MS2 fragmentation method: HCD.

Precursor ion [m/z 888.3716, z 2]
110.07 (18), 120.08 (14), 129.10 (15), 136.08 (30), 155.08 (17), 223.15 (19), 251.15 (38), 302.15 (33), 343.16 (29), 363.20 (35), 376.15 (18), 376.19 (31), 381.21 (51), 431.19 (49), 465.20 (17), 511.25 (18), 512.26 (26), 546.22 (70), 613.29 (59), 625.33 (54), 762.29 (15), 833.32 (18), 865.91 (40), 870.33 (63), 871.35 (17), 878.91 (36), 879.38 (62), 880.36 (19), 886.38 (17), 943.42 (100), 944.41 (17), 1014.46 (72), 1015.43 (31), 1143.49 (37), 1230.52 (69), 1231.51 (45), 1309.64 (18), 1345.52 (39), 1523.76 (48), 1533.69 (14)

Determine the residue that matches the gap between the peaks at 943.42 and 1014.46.
The difference is 71.04, which corresponds to alanine (A), residue mass 71.04.

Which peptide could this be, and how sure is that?
1. PGFEDSEAGSADSYTSR (99%)

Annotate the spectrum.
{"y3": 363.20, "y5": 613.29, "y8": 886.38, "y9": 943.42, "y10": 1014.46, "y11": 1143.49, "y12": 1230.52, "b2": 155.08, "b3": 302.15, "b4": 431.19, "b5": 546.22, "b7": 762.29, "b8": 833.32, "F immonium": 120.08, "Y immonium": 136.08}

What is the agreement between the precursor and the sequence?
The calculated m/z equals 888.3714; accordingly, the error equals +0.3 ppm.